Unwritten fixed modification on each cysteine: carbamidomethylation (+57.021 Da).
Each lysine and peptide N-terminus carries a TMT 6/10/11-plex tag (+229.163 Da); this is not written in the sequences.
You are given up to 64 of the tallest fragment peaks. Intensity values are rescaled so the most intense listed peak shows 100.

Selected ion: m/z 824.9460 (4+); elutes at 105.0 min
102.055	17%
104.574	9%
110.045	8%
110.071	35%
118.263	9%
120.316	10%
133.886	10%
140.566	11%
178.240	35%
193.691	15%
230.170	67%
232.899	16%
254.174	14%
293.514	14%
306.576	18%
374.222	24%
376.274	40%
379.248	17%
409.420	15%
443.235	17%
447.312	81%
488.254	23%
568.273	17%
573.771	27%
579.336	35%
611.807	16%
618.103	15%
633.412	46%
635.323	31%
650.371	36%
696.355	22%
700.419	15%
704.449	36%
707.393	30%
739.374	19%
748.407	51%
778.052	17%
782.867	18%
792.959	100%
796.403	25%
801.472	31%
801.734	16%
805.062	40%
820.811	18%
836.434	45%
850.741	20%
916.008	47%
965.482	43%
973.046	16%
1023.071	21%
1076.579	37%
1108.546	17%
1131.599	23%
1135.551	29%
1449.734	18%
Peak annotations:
m/z 376.27: y1
m/z 447.31: y2
m/z 374.22: y4^2
m/z 1131.60: y8
m/z 801.47: y10^2
m/z 916.01: y12^2
m/z 1023.07: y14^2
m/z 579.34: b3
m/z 650.37: b4
m/z 707.39: b5
m/z 836.43: b6
m/z 965.48: b7
m/z 792.96: y10-17^2
m/z 1135.55: b9-18
m/z 700.42: int NDLK
m/z 102.06: imm(E)
m/z 110.07: imm(H)
m/z 230.17: tag ion
Best candidate: SVYAGEETSVTLNDLKPATDYHAK
ID confidence: near certain
Formula: C138[13C]12H237N32[15N]3O47
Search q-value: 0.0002
Protein: Fibronectin type-III domain-containing protein (FNDC3A, A0ABI7Z4H6)
Protein's organism: Felis catus
Observed mass: 3295.755 Da

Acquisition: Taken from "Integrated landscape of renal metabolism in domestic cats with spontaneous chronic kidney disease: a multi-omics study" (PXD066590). Organism of origin: Felis catus. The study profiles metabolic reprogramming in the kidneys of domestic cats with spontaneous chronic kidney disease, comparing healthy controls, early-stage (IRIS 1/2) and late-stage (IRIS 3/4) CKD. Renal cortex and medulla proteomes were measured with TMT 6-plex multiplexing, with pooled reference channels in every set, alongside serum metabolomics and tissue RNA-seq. The digestion used trypsin. Instrument: Orbitrap Fusion Lumos.